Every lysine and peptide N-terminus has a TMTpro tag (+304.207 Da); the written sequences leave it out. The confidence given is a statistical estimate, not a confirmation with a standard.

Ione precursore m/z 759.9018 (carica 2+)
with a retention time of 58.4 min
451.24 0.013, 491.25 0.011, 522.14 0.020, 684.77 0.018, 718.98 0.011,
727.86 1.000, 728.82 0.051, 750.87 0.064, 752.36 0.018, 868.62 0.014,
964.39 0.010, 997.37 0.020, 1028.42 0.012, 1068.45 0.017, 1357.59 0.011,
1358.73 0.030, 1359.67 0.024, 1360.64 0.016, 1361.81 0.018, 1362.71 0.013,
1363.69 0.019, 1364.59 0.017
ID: GEM(ox)ETEAK
Confidence: 90%
Lower-ranked matches: nothing close
Modified residues: oxidation on M3
Theoretical neutral mass: 1517.7893 Da
Intensity explained: 9%
Cleavages seen: 3 of 7
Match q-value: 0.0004
From protein: Germ cell nuclear acidic protein (Gcna, A0A1D9BZF0)
Order not fixed by the main ion series: G1-E2, M3-E6
Peak assignments: 451.24 y1; 491.25 b2; 750.87 prec-H2O 2+; 997.37 b6; 1068.45 b7

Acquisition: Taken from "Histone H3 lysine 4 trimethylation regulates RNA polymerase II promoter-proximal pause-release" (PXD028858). Biological source: Mus musculus. Recorded for this sample: strain: E14 embryonic stem cells, DPY30-mAID; material: cells; extract: immunoprecipitate; mixed conditions: vehicle (DMSO) 0 h and auxin 8 h; anti-RNA polymerase II and IgG control pull-downs. The proteins had been digested by trypsin. The peptide ions were fragmented by CID; the mass spectrometer was Orbitrap Fusion Lumos. Fragment tolerance: 0.5 m/z.